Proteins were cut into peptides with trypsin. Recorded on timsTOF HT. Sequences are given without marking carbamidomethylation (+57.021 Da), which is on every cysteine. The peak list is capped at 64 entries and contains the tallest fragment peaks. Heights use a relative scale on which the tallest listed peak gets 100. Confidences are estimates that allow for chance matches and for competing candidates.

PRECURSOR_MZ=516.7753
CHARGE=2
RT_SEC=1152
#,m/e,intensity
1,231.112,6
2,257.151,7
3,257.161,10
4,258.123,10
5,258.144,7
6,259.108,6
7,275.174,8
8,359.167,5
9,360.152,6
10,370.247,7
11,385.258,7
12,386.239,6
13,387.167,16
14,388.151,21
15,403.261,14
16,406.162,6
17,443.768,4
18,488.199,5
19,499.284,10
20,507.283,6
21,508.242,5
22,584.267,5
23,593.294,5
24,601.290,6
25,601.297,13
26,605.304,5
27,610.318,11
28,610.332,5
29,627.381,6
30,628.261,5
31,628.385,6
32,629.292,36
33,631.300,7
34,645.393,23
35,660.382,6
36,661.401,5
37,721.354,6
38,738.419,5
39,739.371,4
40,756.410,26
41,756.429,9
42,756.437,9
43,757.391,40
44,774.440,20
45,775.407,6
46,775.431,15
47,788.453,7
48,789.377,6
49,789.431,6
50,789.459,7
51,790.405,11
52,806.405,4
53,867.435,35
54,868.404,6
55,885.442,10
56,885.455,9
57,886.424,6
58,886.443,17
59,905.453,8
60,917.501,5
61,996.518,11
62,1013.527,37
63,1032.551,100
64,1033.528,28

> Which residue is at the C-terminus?
The residue is lysine (K).

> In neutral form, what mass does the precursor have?
1031.536 Da, from (m/z − 1.00728) × 2.

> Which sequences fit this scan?
[-17.0265]-QFEEIKQK
Confidence: 0.98

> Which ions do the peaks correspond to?
231.112 a2, 257.161 y2-H2O, 258.144 y2-NH3, 259.108 b2, 275.174 y2, 360.152 a3, 385.258 y3-H2O, 386.239 y3-NH3, 388.151 b3, 403.261 y3, 627.381 y5-H2O, 645.393 y5, 756.429 y6-H2O, 774.440 y6, 868.404 b7-H2O, 886.424 b7

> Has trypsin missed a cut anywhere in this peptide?
missed=1; after K6.